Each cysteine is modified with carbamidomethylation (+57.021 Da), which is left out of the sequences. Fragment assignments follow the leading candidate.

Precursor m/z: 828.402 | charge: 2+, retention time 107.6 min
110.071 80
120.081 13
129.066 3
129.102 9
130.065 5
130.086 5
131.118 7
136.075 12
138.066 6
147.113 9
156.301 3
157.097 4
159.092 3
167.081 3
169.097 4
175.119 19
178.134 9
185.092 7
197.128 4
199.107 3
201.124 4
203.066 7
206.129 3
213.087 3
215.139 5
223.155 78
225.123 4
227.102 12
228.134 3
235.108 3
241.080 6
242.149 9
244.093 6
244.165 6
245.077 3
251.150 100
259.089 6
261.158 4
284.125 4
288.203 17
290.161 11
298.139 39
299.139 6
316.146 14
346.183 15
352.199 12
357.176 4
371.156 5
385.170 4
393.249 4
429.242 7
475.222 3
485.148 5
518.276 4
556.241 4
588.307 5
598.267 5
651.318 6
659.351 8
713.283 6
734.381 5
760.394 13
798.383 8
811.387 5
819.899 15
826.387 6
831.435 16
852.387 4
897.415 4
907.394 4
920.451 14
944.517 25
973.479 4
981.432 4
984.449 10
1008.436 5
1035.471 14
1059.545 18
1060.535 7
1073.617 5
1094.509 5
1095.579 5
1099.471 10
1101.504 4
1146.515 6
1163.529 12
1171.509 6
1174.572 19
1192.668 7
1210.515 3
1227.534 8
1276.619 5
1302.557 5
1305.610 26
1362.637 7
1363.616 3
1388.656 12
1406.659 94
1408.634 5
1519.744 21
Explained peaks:
mz,ion
110.071,H immonium
175.119,y1
223.155,a2
251.150,b2
288.203,y2
352.199,a3
1276.619,y11
Candidate: HIEEDEVRSSADLR [about even]
Another precursor seems to contribute: HLTMDDLATALEGNR (2+, m/z 828.91): y3 346.183, y5 588.307, b5 598.267, y6 659.351, y7 760.394, y8 831.435, b8 897.415, y9 944.517, y10 1059.545, y11 1174.572, y12 1305.610, y13 1406.659, y14 1519.744

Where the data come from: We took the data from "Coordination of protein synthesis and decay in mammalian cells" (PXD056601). Sample source (organism): Mus musculus. Peptides were produced with trypsin as the protease. MS2 spectra: HCD, acquired on Orbitrap Exploris 480.